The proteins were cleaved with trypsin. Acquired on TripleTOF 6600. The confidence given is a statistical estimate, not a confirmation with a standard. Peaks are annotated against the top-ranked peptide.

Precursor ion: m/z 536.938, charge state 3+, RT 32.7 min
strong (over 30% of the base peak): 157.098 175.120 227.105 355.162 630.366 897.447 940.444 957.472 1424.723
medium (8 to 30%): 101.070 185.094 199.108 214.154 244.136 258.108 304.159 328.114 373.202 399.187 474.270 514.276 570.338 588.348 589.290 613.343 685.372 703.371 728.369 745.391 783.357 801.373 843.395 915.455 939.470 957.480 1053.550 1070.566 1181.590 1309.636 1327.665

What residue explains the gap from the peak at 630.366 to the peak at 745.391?
It works out to 115.025, which fits aspartate (D) (residue mass 115.027).

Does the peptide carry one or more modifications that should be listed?
No, there is none to report.

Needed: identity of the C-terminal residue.
R (arginine).

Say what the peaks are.
101.07 (imm Q) | 157.10 (a2) | 175.12 (y1) | 185.09 (b2) | 199.11 (int. PE-28) | 227.11 (int. PE) | 258.11 (int. EQ) | 304.16 (y2) | 328.11 (int. PDD) | 355.16 (int. PEQ) | 373.20 (y6^2) | 514.28 (y4-17) | 613.34 (y5-17) | 630.37 (y5) | 728.37 (y6-17) | 745.39 (y6) | 843.40 (y7-17) | 939.47 (y8-18) | 940.44 (y8-17) | 957.47 (y8) | 1053.55 (y9-17) | 1070.57 (y9) | 1181.59 (y10-17) | 1309.64 (y11-18) | 1327.67 (y11) | 1424.72 (y12)

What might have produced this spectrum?
SPPEQLPDDVARER, 0.99

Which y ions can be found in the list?
y1, y2, y5, y6, y8, y9, y11 and y12.

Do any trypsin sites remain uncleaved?
The sequence shows 1: after R12.

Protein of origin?
Inositol-3-phosphate synthase (ino-1, Q8NLE6), residues 342 to 355.

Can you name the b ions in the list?
b2.